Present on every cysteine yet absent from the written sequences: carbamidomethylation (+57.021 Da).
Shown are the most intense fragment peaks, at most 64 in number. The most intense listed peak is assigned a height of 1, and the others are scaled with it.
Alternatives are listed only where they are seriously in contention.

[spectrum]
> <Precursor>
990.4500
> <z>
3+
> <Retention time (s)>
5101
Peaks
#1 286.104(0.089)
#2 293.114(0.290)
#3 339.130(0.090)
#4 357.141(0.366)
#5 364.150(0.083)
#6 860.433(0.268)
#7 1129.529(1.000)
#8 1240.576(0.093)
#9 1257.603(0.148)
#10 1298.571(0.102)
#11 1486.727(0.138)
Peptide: ESSAYEVEEDGSTVTKQPGDVFFYER - 60%; alternatively anything else - 40%
Ions assigned: 860.433 = y(6), 1129.529 = y(9), 1257.603 = y(10), 1486.727 = y(12), 1240.576 = y(10)-17, 286.104 = b(3)-18, 357.141 = b(4)-18, 293.114 = YE internal, 364.150 = AYE internal

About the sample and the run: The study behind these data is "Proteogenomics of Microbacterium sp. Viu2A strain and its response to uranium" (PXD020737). The biological source of the sample is Microbacterium sp. Sample details: strain: Viu2A. The sample was digested using trypsin. Instrument: Q Exactive HF.